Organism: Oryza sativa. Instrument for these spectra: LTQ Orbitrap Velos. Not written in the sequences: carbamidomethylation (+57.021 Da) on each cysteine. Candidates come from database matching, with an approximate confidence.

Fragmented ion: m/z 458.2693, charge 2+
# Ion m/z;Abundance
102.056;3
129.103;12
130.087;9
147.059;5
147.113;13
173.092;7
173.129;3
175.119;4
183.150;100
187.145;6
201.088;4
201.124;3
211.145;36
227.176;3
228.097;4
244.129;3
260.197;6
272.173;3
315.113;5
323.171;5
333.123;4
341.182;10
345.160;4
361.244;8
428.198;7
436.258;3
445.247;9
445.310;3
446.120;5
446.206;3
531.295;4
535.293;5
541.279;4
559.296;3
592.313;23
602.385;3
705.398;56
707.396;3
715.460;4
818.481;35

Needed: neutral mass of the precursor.
914.524 Da, obtained as 2 × (m/z − 1.00728).

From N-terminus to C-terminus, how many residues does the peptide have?
Residue count: 8.

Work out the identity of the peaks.
a2 183.150
y6 705.398
b2 211.145
y7 818.481
y5 592.313
y1 147.113
y1-H2O 129.103
y1-NH3 130.087
y2 260.197
y4 535.293
int(GM(+15.99)Q) 333.123
int(LL) 227.176
int(LGM(+15.99)Q) 446.206

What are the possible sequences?
PLLGM(+15.99)QLK [99%]

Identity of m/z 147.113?
m/z 147.113 represents y1, namely the last residue (K), charge 1+.

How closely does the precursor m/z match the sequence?
Referenced to the computed m/z of 458.2702, the error is -2.0 ppm.

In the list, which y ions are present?
y1, y2, y4, y5, y6 and y7.

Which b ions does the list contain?
b2.